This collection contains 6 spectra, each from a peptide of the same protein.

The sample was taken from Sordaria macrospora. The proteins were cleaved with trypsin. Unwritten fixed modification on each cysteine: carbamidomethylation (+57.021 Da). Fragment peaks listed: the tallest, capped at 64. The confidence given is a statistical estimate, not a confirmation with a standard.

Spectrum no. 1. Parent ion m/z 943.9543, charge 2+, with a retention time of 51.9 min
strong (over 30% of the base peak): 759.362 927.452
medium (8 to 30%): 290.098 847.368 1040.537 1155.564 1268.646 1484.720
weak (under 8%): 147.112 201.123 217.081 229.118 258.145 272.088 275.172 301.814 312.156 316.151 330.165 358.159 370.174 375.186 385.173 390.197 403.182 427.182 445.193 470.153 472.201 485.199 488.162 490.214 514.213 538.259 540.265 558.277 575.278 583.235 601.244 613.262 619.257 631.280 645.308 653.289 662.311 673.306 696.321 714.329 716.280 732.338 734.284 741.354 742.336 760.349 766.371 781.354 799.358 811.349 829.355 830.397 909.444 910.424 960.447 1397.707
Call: SSDISELDIPAPSGQDQK [99%]
Assignments:
- y1, 147.112
- internal IS, 201.123
- internal SE, 217.081
- internal DI, 229.118
- y2-17, 258.145
- b3-18, 272.088
- y2, 275.172
- b3, 290.098
- internal ISE-18, 312.156
- internal SDI, 316.151
- internal ISE, 330.165
- internal ELD, 358.159
- internal PSGQ, 370.174
- a4, 375.186
- b4-18, 385.173
- y3, 390.197
- b4, 403.182
- internal DISE, 445.193
- b5-18, 472.201
- internal PSGQD, 485.199
- b5, 490.214
- internal PAPSGQ, 538.259
- y5, 575.278
- b6-18, 601.244
- b6, 619.257
- y6, 662.311
- b7-18, 714.329
- b7, 732.338
- y7-18, 741.354
- y7-17, 742.336
- y7, 759.362
- b8-18, 829.355
- y8, 830.397
- b8, 847.368
- y9-18, 909.444
- y9-17, 910.424
- y9, 927.452
- b9, 960.447
- y10, 1040.537
- y11, 1155.564
- y12, 1268.646
- y14, 1484.720

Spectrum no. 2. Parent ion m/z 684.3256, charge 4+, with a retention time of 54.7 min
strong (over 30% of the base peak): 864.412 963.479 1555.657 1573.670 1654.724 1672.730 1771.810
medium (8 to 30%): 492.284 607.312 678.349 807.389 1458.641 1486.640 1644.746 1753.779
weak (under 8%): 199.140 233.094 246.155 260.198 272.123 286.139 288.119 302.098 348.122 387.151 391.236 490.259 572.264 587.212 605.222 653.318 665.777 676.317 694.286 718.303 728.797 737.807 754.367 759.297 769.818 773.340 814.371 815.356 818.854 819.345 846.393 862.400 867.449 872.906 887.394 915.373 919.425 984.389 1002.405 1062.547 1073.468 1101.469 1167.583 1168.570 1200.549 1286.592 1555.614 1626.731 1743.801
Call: VGDDGKGGEDREDGVSVVVGEADTMIK [99%]
Assignments:
- internal TM, 233.094
- y2, 260.198
- b3, 272.123
- internal VGE, 286.139
- internal ADT, 288.119
- internal GED, 302.098
- internal DTM, 348.122
- b4, 387.151
- y3, 391.236
- y4, 492.284
- b6, 572.264
- y5, 607.312
- b13^2, 665.777
- y6, 678.349
- b14^2, 694.286
- y7, 807.389
- b9, 815.356
- y8-18, 846.393
- y8, 864.412
- y9, 963.479
- y10, 1062.547
- a15, 1458.641
- b15, 1486.640
- b16-18, 1555.657
- b16, 1573.670
- a17, 1644.746
- b17-18, 1654.724
- b17, 1672.730
- a18, 1743.801
- b18-18, 1753.779
- b18, 1771.810

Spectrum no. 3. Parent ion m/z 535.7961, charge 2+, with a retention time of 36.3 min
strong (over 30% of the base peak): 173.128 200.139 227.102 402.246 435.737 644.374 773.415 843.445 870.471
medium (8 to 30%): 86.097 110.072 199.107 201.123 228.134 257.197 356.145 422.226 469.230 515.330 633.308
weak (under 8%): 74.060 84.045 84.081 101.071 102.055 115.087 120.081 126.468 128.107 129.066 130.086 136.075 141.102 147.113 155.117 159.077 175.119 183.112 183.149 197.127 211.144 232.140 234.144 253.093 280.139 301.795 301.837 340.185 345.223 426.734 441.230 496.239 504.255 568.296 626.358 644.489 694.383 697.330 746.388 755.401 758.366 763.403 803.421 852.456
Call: TVPEEIGIGR [99%]
Assignments:
- a1, 74.060
- imm(E-18), 84.045
- imm(L/I), 86.097
- imm(E), 102.055
- a2, 173.128
- y1, 175.119
- b2-18, 183.112
- internal VP, 197.127
- internal PE-28, 199.107
- b2, 201.123
- internal PE, 227.102
- internal GIG, 228.134
- y2, 232.140
- y3, 345.223
- internal PEE, 356.145
- y4, 402.246
- y8-18^2, 426.734
- y8^2, 435.737
- internal PEEI, 469.230
- y5, 515.330
- y6-18, 626.358
- y6, 644.374
- y7-18, 755.401
- y7, 773.415
- y8-18, 852.456
- y8, 870.471

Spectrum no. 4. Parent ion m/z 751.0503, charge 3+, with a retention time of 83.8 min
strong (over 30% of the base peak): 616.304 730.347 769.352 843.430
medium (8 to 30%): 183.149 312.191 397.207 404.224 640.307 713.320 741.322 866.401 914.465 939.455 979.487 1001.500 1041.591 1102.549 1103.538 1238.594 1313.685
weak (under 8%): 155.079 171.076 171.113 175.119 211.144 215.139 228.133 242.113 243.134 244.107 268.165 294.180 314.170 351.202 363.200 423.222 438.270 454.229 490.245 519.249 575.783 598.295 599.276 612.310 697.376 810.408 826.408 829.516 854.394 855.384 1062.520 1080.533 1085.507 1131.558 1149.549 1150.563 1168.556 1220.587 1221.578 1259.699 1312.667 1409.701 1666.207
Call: AVPGLEGWEPITSALNPDTQR [99%]
Assignments:
- internal PG, 155.079
- b2, 171.113
- y1, 175.119
- internal PI-28, 183.149
- internal PI, 211.144
- internal IT, 215.139
- internal LN, 228.133
- internal GW, 244.107
- b3, 268.165
- internal PIT-18, 294.180
- internal PIT, 312.191
- internal PGLE, 397.207
- y3, 404.224
- b5, 438.270
- internal PGLEG, 454.229
- y4, 519.249
- y5-18, 598.295
- y5-17, 599.276
- y5, 616.304
- internal PGLEGW, 640.307
- y6-17, 713.320
- y6, 730.347
- b8, 810.408
- y7-17, 826.408
- y7, 843.430
- y8, 914.465
- b9, 939.455
- y9, 1001.500
- y10, 1102.549
Probably mixed in: LEAFPDLEVSIIR [z=2] - b2 243.134, b3 314.170, y7 829.516, y9 1041.591, y11 1259.699

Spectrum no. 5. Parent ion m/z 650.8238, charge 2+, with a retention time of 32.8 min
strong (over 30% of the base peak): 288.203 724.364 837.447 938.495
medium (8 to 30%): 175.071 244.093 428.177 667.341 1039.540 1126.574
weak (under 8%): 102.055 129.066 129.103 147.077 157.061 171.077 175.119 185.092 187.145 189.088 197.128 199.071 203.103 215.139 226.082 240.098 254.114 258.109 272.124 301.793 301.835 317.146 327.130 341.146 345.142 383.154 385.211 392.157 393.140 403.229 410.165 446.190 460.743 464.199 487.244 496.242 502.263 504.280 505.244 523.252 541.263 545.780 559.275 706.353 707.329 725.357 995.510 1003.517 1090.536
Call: SSSTTLGYTDIR [99%]
Assignments:
- a2, 147.077
- b2-18, 157.061
- internal ST-18, 171.077
- b2, 175.071
- y1, 175.119
- internal TT-18, 185.092
- internal TL-28, 187.145
- internal ST, 189.088
- internal TL-18, 197.128
- internal TT, 203.103
- internal TL, 215.139
- b3-18, 244.093
- y2, 288.203
- b4-18, 345.142
- y3, 403.229
- b5-18, 446.190
- y8-18^2, 460.743
- b5, 464.199
- y4, 504.280
- b6-18, 559.275
- y5, 667.341
- y6-18, 706.353
- y6-17, 707.329
- y6, 724.364
- y7, 837.447
- y8, 938.495
- y9, 1039.540
- y10, 1126.574

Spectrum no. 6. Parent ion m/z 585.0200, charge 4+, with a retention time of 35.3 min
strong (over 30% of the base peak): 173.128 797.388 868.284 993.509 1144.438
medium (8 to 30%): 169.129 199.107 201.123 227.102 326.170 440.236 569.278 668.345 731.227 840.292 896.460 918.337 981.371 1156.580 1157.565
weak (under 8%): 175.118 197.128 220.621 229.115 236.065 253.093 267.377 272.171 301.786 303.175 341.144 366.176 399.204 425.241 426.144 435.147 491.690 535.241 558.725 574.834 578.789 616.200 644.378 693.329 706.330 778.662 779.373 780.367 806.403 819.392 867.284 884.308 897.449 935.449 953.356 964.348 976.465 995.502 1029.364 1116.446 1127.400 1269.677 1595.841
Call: SIPENCDDHLYPVEVEHQR [99%]
Assignments:
- a2, 173.128
- y1, 175.118
- internal PV, 197.128
- internal PE-28, 199.107
- b2, 201.123
- y3^2, 220.621
- internal PE, 227.102
- internal DH, 253.093
- y2, 303.175
- internal PVE, 326.170
- internal PEN, 341.144
- internal DHL, 366.176
- internal PVEV, 425.241
- y3, 440.236
- y4, 569.278
- y9^2, 578.789
- internal PENCD, 616.200
- y5, 668.345
- internal PENCDD, 731.227
- y6-18, 779.373
- y6-17, 780.367
- y6, 797.388
- y7, 896.460
- y8, 993.509
- y9, 1156.580

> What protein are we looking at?
Uncharacterized protein (SMACR_00387, A0A8S8ZRB3).

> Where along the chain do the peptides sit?
SSSTTLGYTDIR (10-21), TVPEEIGIGR (22-31), SSDISELDIPAPSGQDQK (278-295), SIPENCDDHLYPVEVEHQR (313-331), AVPGLEGWEPITSALNPDTQR (487-507), VGDDGKGGEDREDGVSVVVGEADTMIK (590-616).

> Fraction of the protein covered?
Coverage: 107 of 621 residues, 17%.